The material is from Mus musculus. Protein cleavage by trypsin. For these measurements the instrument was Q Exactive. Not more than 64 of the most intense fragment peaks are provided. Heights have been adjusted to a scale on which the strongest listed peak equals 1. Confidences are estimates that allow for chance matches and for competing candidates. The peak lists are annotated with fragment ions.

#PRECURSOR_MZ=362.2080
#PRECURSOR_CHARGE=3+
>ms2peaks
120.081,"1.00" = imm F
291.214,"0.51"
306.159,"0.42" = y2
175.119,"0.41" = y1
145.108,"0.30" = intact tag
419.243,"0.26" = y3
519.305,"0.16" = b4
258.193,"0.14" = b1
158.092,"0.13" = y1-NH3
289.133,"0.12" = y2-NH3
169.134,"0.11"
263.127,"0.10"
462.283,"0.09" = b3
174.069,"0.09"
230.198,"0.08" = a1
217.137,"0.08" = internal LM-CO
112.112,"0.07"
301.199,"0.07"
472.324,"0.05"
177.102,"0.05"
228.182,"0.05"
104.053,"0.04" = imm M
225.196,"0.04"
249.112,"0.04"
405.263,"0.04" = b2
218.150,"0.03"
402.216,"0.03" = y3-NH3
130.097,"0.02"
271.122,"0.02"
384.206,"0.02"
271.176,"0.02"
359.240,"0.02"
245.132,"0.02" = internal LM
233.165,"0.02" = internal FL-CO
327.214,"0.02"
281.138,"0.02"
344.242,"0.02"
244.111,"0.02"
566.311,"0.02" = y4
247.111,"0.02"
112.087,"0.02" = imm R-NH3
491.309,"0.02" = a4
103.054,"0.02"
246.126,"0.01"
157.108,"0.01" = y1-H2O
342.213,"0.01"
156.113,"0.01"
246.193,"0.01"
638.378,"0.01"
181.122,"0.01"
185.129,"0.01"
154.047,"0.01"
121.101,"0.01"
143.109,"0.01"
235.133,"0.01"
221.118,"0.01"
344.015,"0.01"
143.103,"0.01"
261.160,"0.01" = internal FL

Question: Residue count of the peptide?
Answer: It has 8 residues.

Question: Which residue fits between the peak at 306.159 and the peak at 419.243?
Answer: Taking the difference yields 113.084, in agreement with leucine or isoleucine (L/I), residue mass 113.084.

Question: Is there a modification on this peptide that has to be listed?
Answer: Yes, an iTRAQ 4-plex tag on the N-terminus.

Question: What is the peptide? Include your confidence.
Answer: [+144.1021]-IFGGFLMR
Confidence in the match: 0.99

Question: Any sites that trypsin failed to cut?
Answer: No.